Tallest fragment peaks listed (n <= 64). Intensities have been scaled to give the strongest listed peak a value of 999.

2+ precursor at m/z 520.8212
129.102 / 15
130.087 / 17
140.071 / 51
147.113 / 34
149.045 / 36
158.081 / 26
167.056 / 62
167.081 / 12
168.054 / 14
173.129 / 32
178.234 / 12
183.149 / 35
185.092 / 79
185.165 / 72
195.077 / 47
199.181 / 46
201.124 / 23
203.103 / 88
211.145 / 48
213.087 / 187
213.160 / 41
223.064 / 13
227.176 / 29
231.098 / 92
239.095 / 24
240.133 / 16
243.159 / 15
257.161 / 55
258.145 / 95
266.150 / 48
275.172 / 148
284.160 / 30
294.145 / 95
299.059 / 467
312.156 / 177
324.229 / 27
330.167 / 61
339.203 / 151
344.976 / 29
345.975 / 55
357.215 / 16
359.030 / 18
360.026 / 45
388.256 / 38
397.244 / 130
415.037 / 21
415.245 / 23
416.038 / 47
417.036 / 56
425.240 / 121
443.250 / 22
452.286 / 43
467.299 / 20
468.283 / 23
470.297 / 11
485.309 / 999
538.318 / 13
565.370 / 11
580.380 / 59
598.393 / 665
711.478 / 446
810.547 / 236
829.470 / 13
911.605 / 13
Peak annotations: 129.102 -> y1-H2O, 130.087 -> y1-NH3, 147.113 -> y1, 173.129 -> int TV-CO, 183.149 -> int LP-CO, 185.165 -> int VI-CO, 199.181 -> int IL-CO, 201.124 -> int TV, 203.103 -> a2, 211.145 -> int LP, 213.087 -> b2-H2O, 213.160 -> int VI, 227.176 -> int IL, 231.098 -> b2, 243.159 -> y4++, 257.161 -> y2-H2O, 258.145 -> y2-NH3, 275.172 -> y2, 312.156 -> b3-H2O, 324.229 -> int ILP, 330.167 -> b3, 339.203 -> int PIQ, 388.256 -> y3, 425.240 -> b4-H2O, 443.250 -> b4, 452.286 -> int LPIQ, 467.299 -> y4-H2O, 468.283 -> y4-NH3, 485.309 -> y4, 598.393 -> y5, 711.478 -> y6, 810.547 -> y7
ID: ETVILPIQK (prob. 99%)
PTMs: none; Monoisotopic mass: 1039.6277 Da; Error: +0.1 ppm; Matched intensity: 72%; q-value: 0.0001; Precursor neutral mass: 1039.628 Da; Stretches of unproven order: E1-T2

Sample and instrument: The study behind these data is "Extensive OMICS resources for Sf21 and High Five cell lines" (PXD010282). Species listed for the study: Spodoptera frugiperda and Trichoplusia ni. Sample conditions: strain: High Five; material: cells; extract: tryptic peptides, high pH reversed-phase prefractionated; method: MaxQuant Andromeda peak list, HCD FTMS. The enzyme used for digestion was trypsin. Processing: isotope clusters collapsed and converted to charge 1; other peaks left as measured.